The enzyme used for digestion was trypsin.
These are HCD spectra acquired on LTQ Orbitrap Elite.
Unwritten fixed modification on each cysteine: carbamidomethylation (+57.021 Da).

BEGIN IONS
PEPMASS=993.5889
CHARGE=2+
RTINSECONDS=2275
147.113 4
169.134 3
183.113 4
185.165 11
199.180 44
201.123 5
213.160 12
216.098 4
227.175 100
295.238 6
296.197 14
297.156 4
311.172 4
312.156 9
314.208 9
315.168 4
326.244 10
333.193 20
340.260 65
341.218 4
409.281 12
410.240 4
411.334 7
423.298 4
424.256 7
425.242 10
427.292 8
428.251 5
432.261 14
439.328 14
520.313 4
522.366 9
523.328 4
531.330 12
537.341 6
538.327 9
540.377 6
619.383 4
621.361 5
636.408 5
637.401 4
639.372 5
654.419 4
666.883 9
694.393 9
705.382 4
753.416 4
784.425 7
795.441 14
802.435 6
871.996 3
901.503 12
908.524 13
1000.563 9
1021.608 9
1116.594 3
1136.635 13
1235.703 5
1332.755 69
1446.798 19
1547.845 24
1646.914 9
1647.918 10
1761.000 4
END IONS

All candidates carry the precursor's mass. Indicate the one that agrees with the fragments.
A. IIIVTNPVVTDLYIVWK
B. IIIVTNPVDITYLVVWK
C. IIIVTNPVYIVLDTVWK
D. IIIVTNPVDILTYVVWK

D

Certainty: 0.99
Annotation: 147.11 (y1); 333.19 (y2); 432.26 (y3); 531.33 (y4); 694.39 (y5); 795.44 (y6); 908.52 (y7); 1021.61 (y8); 1136.64 (y9); 1235.70 (y10); 1332.76 (y11); 666.88 (y11^2); 1446.80 (y12); 1547.85 (y13); 1646.91 (y14); 227.18 (b2); 340.26 (b3); 439.33 (b4); 540.38 (b5); 654.42 (b6); 872.00 (y15-17^2); 522.37 (b5-18); 636.41 (b6-18); 199.18 (a2); 411.33 (a4); 183.11 (internal VT-18); 185.17 (internal IV-28); 201.12 (internal VT); 213.16 (internal IV); 216.10 (internal TN); 296.20 (internal IVT-18); 297.16 (internal VTN-18); 311.17 (internal NPV); 312.16 (internal PVD); 314.21 (internal IVT); 315.17 (internal VTN); 326.24 (internal IIV); 425.24 (internal PVDI); 427.29 (internal IIVT); 428.25 (internal IVTN); 538.33 (internal PVDIL); 639.37 (internal PVDILT); 1647.92 (y14 13C)